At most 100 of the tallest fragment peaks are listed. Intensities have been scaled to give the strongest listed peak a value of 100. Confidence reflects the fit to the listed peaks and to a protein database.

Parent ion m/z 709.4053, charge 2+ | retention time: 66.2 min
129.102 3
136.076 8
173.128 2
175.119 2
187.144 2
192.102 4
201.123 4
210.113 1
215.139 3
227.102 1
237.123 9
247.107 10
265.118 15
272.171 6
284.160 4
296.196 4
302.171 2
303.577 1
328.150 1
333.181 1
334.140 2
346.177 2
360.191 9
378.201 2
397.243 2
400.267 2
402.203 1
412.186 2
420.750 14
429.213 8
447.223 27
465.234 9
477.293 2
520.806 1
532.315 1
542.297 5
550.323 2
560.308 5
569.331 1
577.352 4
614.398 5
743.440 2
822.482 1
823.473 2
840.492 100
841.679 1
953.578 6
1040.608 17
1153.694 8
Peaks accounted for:
ion	m/z
y1 +R	175.12
y2 +P	272.17
y3 +K	400.27
y5 +TL	614.40
y6 +E	743.44
y7 +P	840.49
y7(2+)	420.75
y8 +I	953.58
y8(2+)	477.29
y9 +S	1040.61
y9(2+)	520.81
y10 +I	1153.69
y10(2+)	577.35
b2 +YT	265.12
b3 +I	378.20
b4 +S	465.23
y7-18	822.48
y7-17	823.47
b2-18	247.11
b3-18	360.19
b4-18	447.22
b5-18	560.31
a2	237.12
int. IS-28	173.13
int. TI-28	187.14
int. IS	201.12
int. TI	215.14
int. PE	227.10
int. TIS-18	284.16
int. TIS	302.17
int. PET	328.15
int. PETLK	569.33
immonium Y	136.08
Proposed peptide: YTISIPETLKPR (high)
Modified residues: none | Calculated mass: 1416.7977 Da | Mass error: -1.1 ppm | Organism: Bos taurus | Order not shown by the fragments: Y1-T2, T8-L9

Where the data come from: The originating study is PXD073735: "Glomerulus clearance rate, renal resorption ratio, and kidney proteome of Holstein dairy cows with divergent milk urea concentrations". Organism(s): Bos taurus. The study asks why Holstein dairy cows with high milk urea concentrations have lower renal clearance of urea, uric acid and creatinine. It compares renal clearance and the kidney cortex and medulla proteome of 9 high-milk-urea cows with 9 low-milk-urea cows kept on the same diet. Proteolysis: trypsin. Instrument of acquisition: Q Exactive HF.